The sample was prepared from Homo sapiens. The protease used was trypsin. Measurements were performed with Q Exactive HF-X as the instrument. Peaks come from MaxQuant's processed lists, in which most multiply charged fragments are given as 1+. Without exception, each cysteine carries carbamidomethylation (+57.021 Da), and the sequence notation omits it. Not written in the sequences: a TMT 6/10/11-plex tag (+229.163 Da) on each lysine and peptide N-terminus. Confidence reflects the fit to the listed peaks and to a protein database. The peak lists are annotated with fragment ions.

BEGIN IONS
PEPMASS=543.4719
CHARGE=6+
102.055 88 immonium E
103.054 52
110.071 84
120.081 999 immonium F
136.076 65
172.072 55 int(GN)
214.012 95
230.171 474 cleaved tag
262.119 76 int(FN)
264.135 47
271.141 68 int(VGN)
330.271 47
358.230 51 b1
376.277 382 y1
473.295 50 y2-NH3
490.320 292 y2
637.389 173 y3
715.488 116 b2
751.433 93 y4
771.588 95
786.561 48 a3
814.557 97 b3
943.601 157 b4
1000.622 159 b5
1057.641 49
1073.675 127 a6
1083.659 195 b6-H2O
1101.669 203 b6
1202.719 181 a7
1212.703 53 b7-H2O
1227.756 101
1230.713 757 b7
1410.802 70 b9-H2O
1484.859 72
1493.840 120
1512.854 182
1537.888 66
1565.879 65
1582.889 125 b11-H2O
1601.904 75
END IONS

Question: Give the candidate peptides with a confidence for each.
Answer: QKVEGTEPTTAFNLFVGNLNFNK
Est. probability: 99%

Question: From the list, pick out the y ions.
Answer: y1, y2, y3 and y4.

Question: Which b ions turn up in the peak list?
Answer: b1, b2, b3, b4, b5, b6 and b7.

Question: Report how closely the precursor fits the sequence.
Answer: The calculated m/z equals 543.4724; accordingly, the error equals -0.9 ppm.

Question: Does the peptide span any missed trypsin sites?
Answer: Missed cleavage count: 1; located after K2.